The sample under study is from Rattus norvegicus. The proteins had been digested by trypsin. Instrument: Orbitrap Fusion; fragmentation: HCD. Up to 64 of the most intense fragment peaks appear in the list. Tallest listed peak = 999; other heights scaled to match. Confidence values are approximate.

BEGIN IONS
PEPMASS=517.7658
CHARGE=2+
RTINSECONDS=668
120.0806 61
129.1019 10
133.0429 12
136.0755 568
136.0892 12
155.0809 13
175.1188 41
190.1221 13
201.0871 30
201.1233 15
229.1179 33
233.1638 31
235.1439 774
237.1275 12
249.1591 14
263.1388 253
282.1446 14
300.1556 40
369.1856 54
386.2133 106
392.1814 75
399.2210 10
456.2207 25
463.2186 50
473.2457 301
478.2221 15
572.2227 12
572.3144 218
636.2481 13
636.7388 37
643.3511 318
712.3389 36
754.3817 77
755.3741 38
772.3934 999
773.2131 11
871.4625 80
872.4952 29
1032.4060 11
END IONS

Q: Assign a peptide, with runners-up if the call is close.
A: YVEAVSPNR (confidence 0.99)

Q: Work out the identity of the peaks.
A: 136.0755 -> Imm-Y, 175.1188 -> y1, 201.0871 -> int(EA), 201.1233 -> int(VE-CO), 229.1179 -> int(VE), 235.1439 -> a2, 237.1275 -> y4++, 263.1388 -> b2, 282.1446 -> int(VEA-H2O), 300.1556 -> int(VEA), 369.1856 -> y3-NH3, 386.2133 -> y3, 392.1814 -> b3, 399.2210 -> int(VEAV), 456.2207 -> y4-NH3, 463.2186 -> b4, 473.2457 -> y4, 572.3144 -> y5, 643.3511 -> y6, 754.3817 -> y7-H2O, 755.3741 -> y7-NH3, 772.3934 -> y7, 871.4625 -> y8